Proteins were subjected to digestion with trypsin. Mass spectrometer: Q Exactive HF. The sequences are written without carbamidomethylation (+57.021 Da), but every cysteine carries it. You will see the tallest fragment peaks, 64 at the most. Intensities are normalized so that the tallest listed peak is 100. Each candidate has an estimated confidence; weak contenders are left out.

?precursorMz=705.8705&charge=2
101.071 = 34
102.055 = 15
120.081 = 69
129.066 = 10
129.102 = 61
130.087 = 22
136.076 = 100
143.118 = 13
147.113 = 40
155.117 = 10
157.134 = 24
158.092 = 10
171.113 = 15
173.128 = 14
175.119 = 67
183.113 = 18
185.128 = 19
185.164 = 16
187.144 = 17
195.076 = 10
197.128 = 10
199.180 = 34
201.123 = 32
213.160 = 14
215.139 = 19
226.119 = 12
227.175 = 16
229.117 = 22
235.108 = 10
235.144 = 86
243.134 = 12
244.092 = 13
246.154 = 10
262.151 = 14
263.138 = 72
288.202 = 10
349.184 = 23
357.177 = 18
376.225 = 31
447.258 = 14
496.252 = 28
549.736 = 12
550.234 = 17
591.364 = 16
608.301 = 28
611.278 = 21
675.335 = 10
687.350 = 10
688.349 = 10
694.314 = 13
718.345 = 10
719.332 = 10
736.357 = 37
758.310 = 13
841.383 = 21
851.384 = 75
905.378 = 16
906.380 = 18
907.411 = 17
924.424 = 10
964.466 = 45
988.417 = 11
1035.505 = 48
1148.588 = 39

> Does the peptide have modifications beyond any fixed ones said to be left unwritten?
No.

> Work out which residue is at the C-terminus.
Arginine, R.

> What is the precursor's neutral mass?
1409.726 Da, obtained as 2 × (m/z − 1.00728).

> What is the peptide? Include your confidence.
YVLAIDQGTTSSR
Assignment confidence: probable, 90%

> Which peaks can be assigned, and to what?
| m/z | ion |
|---|---|
| 175.119 | y1 |
| 262.151 | y2 |
| 349.184 | y3 |
| 608.301 | y6 |
| 736.357 | y7 |
| 851.384 | y8 |
| 964.466 | y9 |
| 1035.505 | y10 |
| 1148.588 | y11 |
| 263.138 | b2 |
| 376.225 | b3 |
| 447.258 | b4 |
| 158.092 | y1-NH3 |
| 718.345 | y7-H2O |
| 719.332 | y7-NH3 |
| 235.144 | a2 |
| 157.134 | internal-LA-CO |
| 185.128 | internal-LA |
| 185.164 | internal-VL-CO |
| 201.123 | internal-ID-CO |
| 213.160 | internal-VL |
| 229.117 | internal-ID |
| 244.092 | internal-DQ |
| 357.177 | internal-IDQ |
| 101.071 | immonium Q |
| 136.076 | immonium Y |

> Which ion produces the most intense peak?
Assignment for m/z 136.076: immonium Y, i.e. the immonium ion of tyrosine.

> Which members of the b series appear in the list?
b2, b3 and b4.

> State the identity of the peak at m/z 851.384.
That's y8 at m/z 851.384, in other words the last 8 residues (DQGTTSSR), charge 1+.

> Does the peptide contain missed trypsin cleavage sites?
No missed cleavages.